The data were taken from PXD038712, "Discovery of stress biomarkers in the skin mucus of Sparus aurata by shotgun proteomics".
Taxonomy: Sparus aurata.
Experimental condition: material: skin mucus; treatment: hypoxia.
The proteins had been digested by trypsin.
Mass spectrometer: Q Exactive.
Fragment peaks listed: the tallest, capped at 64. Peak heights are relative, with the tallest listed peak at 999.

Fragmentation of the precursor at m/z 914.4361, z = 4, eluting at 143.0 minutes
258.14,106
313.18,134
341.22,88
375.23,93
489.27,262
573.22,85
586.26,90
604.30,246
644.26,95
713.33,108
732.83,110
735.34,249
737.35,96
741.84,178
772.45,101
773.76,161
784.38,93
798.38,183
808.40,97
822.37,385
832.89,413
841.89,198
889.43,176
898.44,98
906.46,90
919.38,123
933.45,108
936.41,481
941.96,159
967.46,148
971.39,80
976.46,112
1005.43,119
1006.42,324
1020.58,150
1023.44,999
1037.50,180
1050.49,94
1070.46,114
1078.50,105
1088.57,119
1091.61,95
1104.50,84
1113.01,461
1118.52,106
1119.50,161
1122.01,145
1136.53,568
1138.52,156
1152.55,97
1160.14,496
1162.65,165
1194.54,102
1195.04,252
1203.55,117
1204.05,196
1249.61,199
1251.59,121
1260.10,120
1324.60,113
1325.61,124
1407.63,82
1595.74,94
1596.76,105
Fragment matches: 375.23 [y3 +TVR], 489.27 [y4 +N], 604.30 [y5 +D], 735.34 [y6 +M], 822.37 [y7 +S], 936.41 [y8 +N], 1023.44 [y9 +S], 1136.53 [y10 +L], 1249.61 [y11 +L], 1324.60 [b12], 713.33 [b13(2+) +T], 741.84 [b14(2+) +G], 1595.74 [b15 +L], 798.38 [b15(2+)], 841.89 [b16(2+) +S], 898.44 [b17(2+) +L], 941.96 [b18(2+) +S], 1078.50 [b21(2+) +SEG], 1122.01 [b22(2+) +S], 1203.55 [b23(2+) +Y], 1260.10 [b24(2+) +L], 919.38 [y8-17], 1005.43 [y9-18], 1006.42 [y9-17], 1118.52 [y10-18], 1119.50 [y10-17], 1407.63 [b13-18], 732.83 [b14-18(2+)], 832.89 [b16-18(2+)], 889.43 [b17-18(2+)], 933.45 [b18-17(2+)], 976.46 [b19-18(2+)], 1113.01 [b22-18(2+)], 1194.54 [b23-18(2+)], 1195.04 [b23-17(2+)], 258.14 [int(VTG)], 1204.05 [b23(2+) 13C], 1325.61 [b12 13C]
Proposed sequence: LIYNMHGHGDSVTGLSLSSEGSYLLSNSMDNTVR
Conf.: confident, 99%
Runners-up: -
Modifications: none; Precursor mass error: +1.7 ppm; Explained intensity: 71%; Backbone bonds with an ion: 18 of 33; Species: Sparus aurata; Measured neutral mass: 3653.715 Da; Order not shown by the fragments: L1-V12, S19-G21, T32-R34